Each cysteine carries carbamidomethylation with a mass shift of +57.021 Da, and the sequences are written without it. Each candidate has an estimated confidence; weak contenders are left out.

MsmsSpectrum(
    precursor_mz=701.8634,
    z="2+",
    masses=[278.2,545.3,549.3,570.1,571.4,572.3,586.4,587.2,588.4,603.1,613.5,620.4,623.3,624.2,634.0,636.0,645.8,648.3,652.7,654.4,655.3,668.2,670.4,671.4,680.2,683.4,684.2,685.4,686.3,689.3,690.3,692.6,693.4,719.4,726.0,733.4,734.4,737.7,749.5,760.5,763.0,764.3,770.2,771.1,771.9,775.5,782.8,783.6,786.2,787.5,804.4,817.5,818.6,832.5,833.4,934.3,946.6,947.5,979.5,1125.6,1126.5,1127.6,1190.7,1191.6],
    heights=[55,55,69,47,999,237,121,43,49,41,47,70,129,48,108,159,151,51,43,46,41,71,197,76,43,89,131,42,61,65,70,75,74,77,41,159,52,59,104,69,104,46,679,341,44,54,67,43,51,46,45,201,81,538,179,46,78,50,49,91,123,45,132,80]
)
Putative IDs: {"IVDEEFVPPVMK": "firm, 99%"}
Molecular formula: C65H103N13O19S | Bonds covered: 7 of 11 | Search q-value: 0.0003
Marked peaks: 278.2: y(2) | 571.4: y(5) | 670.4: y(6) | 817.5: y(7) | 946.6: y(8) | 1190.7: y(10) | 645.8: y(11)^2+ | 586.4: b(5) | 733.4: b(6) | 832.5: b(7) | 1125.6: b(10) | 804.4: a(7) | 572.3: y(5) iso1 | 587.2: b(5) iso1 | 671.4: y(6) iso1 | 734.4: b(6) iso1 | 818.6: y(7) iso1 | 833.4: b(7) iso1 | 947.5: y(8) iso1 | 1191.6: y(10) iso1

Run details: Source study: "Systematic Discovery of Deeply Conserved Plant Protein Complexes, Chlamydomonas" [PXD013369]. The sample was prepared from Chlamydomonas reinhardtii. The protease used was trypsin. Fragment masses are of low resolution, good to about 0.5 m/z.